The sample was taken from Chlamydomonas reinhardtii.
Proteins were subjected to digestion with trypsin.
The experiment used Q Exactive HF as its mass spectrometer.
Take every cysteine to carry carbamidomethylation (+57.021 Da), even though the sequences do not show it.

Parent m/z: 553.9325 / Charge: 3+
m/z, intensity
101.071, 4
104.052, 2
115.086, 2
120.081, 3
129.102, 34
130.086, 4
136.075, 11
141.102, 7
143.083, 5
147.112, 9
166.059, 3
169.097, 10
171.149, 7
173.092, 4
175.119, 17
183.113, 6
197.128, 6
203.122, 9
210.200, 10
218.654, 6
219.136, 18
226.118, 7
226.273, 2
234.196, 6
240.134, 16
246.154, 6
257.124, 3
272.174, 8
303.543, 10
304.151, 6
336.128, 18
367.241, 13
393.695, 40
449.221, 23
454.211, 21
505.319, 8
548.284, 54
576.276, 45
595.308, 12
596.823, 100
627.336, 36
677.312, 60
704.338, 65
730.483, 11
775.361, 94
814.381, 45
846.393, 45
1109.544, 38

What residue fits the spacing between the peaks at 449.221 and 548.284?
The gap amounts to 99.063; the matching residue is valine (V) at residue mass 99.068.

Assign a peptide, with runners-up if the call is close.
(pyro)-QSHLVEHAAGAGAGSER
Certainty: firm, 99%

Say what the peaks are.
y1 175.119 | y6 576.276 | y8 704.338 | y9 775.361 | y10 846.393 | b3 336.128 | b4 449.221 | b5 548.284 | b6 677.312 | b7 814.381 | int. AA-CO 115.086 | int. AA 143.083 | int. AGAG 257.124 | imm. Q 101.071

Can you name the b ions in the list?
b3, b4, b5, b6 and b7.